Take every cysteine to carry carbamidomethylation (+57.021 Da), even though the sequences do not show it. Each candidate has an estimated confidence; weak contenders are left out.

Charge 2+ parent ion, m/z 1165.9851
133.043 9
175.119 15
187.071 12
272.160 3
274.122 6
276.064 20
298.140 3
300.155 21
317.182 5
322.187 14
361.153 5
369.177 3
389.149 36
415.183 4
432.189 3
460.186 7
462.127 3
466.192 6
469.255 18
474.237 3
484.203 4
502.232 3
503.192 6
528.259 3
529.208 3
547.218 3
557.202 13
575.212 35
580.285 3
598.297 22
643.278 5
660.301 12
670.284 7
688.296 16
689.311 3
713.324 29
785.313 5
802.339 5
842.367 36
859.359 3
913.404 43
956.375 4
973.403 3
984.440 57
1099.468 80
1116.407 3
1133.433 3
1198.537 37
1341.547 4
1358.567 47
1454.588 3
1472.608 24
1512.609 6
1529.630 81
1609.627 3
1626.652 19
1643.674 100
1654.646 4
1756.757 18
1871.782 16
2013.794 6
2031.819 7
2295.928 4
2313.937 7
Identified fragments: 175.119 y1 +R | 322.187 y2 +F | 469.255 y3 +F | 598.297 y4 +E | 713.324 y5 +D | 842.367 y6 +E | 913.404 y7 +A | 984.440 y8 +A | 1099.468 y9 +D | 1198.537 y10 +V | 1358.567 y11 +C | 1472.608 y12 +N | 1529.630 y13 +G | 1643.674 y14 +N | 1756.757 y15 +I | 1871.782 y16 +D | 2031.819 y17 +C | 187.071 b2 +GE | 300.155 b3 +I | 460.186 b4 +C | 575.212 b5 +D | 688.296 b6 +I | 802.339 b7 +N | 859.359 b8 +G | 973.403 b9 +N | 1133.433 b10 +C | 580.285 y4-H2O | 1341.547 y11-NH3 | 1454.588 y12-H2O | 1512.609 y13-NH3 | 1626.652 y14-NH3 | 2013.794 y17-H2O | 557.202 b5-H2O | 670.284 b6-H2O | 785.313 b7-NH3 | 956.375 b9-NH3 | 1116.407 b10-NH3 | 272.160 a3 | 432.189 a4 | 547.218 a5 | 660.301 a6 | 274.122 internal IC | 276.064 internal CD | 389.149 internal ICD | 502.232 internal ICDI | 503.192 internal CDIN | 133.043 C(cam) immonium
Possible identities:
1) GEICDINGNCVDAAEDEFFR (confidence 99%)
Modifications: only the fixed ones; Monoisotopic mass: 2329.9580 Da; Mass error: -1.0 ppm; Share of listed intensity explained: 93%; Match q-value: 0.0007; Order taken from the database: G1-E2

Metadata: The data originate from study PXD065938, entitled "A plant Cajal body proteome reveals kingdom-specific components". The sample is from Nicotiana benthamiana. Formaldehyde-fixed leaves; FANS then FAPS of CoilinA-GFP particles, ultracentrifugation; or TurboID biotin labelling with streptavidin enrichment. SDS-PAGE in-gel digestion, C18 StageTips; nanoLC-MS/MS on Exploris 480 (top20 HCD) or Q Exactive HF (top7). The sample: material: leaf nuclear fractions and isolated Cajal bodies; extract: fluorescence-activated sorted nuclei and particles, crosslink reversed; method: label-free, Orbitrap Exploris 480, top20 HCD; pooled peak list. Protease for the digest: trypsin. Multiply charged fragments may be listed at their singly charged m/z, since the data were charge-deconvoluted.